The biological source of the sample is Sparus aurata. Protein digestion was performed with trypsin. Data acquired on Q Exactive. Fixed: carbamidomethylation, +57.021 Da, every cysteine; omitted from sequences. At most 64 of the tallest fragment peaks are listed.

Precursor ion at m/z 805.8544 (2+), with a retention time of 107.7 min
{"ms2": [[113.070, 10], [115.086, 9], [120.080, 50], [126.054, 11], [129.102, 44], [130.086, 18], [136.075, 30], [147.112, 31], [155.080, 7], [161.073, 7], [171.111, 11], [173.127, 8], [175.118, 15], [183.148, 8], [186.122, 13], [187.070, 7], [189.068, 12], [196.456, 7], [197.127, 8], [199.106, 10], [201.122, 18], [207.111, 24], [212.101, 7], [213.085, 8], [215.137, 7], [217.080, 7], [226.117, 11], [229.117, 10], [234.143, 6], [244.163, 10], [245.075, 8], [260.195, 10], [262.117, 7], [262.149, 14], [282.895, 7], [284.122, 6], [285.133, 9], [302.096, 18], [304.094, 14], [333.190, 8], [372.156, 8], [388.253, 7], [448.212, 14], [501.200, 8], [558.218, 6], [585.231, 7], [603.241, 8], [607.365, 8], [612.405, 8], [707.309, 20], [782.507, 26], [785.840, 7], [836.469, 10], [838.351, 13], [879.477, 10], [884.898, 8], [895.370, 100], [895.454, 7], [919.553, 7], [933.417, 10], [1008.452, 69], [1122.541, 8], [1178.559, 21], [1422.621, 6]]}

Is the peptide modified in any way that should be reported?
The answer is no.

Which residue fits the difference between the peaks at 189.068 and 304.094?
The gap is 115.026, which matches aspartate (D), residue mass 115.027.

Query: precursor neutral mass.
M = (m/z − 1.00728) × 2 = 1609.694 Da.

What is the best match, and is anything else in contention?
* GMDEGLLGMCVGESR (firm, 99%)

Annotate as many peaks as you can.
m/z 175.118: y1
m/z 262.149: y2
m/z 448.212: y4
m/z 707.309: y6
m/z 838.351: y7
m/z 895.370: y8
m/z 1008.452: y9
m/z 1178.559: y11
m/z 1422.621: y13
m/z 189.068: b2
m/z 304.094: b3
m/z 603.241: b6
m/z 585.231: b6-H2O
m/z 161.073: a2
m/z 302.096: int DEG

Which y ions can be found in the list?
y1, y2, y4, y6, y7, y8, y9, y11 and y13.

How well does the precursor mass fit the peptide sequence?
Theoretical m/z = 805.8522, thus error = +2.7 ppm.

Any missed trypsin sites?
None.

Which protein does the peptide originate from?
peptidylprolyl isomerase (FKBP10, A0A671Y0F3), residues 205 to 219.